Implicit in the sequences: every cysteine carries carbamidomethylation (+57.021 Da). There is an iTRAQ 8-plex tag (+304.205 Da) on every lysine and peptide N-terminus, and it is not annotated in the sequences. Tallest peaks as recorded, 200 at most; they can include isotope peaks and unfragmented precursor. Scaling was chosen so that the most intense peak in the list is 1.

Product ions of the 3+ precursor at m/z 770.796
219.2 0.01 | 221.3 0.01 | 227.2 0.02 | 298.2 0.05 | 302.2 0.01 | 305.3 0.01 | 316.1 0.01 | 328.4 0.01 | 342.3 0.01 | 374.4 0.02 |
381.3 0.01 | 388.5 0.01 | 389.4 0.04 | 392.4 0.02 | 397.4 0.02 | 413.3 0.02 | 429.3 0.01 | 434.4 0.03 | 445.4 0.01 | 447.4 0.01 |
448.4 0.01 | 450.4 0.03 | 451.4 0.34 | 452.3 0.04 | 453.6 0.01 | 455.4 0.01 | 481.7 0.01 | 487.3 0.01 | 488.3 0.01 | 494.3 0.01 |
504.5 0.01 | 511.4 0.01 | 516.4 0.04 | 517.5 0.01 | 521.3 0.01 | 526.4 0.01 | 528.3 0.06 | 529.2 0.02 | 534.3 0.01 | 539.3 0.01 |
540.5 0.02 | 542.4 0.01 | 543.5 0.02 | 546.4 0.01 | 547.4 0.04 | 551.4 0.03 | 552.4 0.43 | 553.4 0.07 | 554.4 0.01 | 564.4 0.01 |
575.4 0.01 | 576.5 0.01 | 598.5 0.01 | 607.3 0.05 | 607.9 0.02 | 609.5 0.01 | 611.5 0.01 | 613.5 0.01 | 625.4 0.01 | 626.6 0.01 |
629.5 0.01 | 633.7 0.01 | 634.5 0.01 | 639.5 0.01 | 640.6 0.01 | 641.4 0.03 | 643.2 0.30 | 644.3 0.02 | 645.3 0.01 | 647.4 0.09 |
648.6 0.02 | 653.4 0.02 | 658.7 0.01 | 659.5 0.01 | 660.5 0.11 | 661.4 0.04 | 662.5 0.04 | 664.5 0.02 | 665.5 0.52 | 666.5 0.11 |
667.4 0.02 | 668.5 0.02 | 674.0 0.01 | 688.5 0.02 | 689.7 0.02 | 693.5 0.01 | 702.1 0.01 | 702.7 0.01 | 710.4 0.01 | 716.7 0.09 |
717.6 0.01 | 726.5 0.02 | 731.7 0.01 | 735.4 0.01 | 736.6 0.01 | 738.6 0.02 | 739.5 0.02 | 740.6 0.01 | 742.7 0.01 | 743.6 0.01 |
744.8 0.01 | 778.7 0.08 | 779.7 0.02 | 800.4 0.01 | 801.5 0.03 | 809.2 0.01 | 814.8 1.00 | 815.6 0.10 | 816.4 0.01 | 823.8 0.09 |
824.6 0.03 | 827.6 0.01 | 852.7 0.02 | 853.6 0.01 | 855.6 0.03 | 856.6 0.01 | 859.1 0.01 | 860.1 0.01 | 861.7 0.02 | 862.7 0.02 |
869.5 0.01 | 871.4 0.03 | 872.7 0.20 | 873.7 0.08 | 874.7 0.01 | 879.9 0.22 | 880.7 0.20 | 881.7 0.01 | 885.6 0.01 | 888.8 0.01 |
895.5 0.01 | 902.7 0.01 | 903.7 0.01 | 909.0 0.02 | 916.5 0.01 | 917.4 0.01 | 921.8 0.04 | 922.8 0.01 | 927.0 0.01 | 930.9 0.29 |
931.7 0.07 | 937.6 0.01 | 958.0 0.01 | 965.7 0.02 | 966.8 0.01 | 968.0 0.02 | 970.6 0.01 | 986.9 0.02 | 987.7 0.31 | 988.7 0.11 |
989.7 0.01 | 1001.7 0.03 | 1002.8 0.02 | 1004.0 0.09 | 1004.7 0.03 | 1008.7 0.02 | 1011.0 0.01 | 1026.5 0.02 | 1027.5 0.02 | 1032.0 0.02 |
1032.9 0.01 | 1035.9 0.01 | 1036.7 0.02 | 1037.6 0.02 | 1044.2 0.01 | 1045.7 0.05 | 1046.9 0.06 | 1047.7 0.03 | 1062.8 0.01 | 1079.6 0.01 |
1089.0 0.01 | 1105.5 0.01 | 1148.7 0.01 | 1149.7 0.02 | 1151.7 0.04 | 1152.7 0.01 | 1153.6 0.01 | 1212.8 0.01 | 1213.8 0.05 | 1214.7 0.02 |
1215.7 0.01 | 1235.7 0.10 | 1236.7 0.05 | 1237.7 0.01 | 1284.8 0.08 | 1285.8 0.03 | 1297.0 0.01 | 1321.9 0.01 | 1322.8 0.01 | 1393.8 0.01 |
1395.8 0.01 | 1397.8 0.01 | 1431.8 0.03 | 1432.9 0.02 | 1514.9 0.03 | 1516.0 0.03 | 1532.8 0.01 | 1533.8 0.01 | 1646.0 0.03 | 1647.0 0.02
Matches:
1. ELLVLDPEAFTILTK (prob. 0.99)
Mods: only the fixed ones
Formula: C94[13C]14H180N22[15N]2O30
Monoisotopic mass: 2309.3708 Da
Explained intensity: 61%
Cleavages seen: 11 of 14
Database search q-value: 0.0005
Protein match: BBSome complex member BBS1 (Bbs1, A6HZ05)
Location: 228-242
Residues the ladder does not order: E1-L2, V4-L5, P7-E8
Interpreted peaks:
451.4 y1 +K
552.4 y2 +T
665.5 y3 +L
778.7 y4 +I
547.4 b2 +EL
660.5 b3 +L
872.7 b5 +VL
987.7 b6 +D
1213.8 b8 +PE
1284.8 b9 +A
643.2 b9²⁺
1431.8 b10 +F
716.7 b10²⁺
1646.0 b12 +TI
823.8 b12²⁺
879.9 b13²⁺ +L
647.4 y3-H2O
861.7 y5-H2O
1008.7 y6-H2O
1514.9 b11-H2O
814.8 b12-H2O²⁺
921.8 b14-H2O²⁺
930.9 b14²⁺ or y14-NH3²⁺
452.3 y1 13C
553.4 y2 13C
661.4 b3 13C
666.5 y3 13C
779.7 y4 13C
988.7 b6 13C
1214.7 b8 13C
1285.8 b9 13C
1432.9 b10 13C
1516.0 b11-H2O 13C
1647.0 b12 13C

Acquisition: The sample derives from Rattus rattus. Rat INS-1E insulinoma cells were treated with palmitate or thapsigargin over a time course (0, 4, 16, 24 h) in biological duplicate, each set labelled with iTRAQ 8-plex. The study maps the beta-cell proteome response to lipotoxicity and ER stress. Sample details: material: INS-1E insulinoma cells; strain: INS-1E. Cleaved with trypsin. Mass spectrometer LTQ Orbitrap Velos, fragmentation CID. Low-resolution MS/MS; allow 0.5 m/z on fragment masses.